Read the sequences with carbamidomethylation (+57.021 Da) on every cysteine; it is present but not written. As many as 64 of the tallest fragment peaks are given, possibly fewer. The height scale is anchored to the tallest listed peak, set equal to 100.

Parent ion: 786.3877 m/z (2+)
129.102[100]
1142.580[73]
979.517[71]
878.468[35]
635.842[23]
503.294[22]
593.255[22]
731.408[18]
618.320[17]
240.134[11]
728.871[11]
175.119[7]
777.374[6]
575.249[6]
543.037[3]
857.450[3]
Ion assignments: 1142.58 y10 | 979.52 y9 | 878.47 y8 | 635.84 y11++ | 503.29 y5 | 593.26 b5 | 731.41 y7 | 618.32 y6 | 728.87 y13++ | 175.12 y1 | 777.37 precursor-H2O++ | 575.25 b5-H2O
Peptide candidates:
1. DGEKYTFIDTAGVR	99%
Modified residues: none
Chemical formula: C69H106N18O24
Calculated mass: 1570.7627 Da
Precursor error: -1.2 ppm
Explained intensity: 73%
Backbone bonds with an ion: 9 of 13
Observed mass: 1570.761 Da

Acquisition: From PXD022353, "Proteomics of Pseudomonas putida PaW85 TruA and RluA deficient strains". Sample organism: Pseudomonas putida KT2440. Recorded for this sample: strain: PaW85 (KT2440 isogenic); material: whole cells; genotype: truA deletion; medium: M9 glucose + casamino acids; time: mid-log phase. Proteolysis was carried out with trypsin. Measurements were performed with LTQ Orbitrap XL as the instrument.